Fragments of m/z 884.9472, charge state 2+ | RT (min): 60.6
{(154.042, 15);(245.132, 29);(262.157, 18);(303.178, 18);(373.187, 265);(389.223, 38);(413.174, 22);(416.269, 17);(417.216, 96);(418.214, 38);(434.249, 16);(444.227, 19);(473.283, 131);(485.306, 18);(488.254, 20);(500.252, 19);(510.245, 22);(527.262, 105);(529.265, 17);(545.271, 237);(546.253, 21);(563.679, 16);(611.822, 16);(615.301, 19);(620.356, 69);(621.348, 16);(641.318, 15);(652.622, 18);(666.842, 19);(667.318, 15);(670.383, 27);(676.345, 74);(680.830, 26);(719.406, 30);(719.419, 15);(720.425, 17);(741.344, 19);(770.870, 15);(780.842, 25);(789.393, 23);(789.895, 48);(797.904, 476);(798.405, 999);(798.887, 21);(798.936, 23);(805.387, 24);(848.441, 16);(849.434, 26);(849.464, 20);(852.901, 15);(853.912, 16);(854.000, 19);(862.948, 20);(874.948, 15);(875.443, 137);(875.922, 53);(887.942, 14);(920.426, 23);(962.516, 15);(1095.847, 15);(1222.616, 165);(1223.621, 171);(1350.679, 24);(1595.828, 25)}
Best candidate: none found

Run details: Sample species: Bos taurus. Conditions of this sample: material: feces; setting: rewilded free-ranging herd, forest and coastal foraging; extract: microbial cell protein, in-gel tryptic digest. Cleavage enzyme: trypsin. MS used: timsTOF Pro.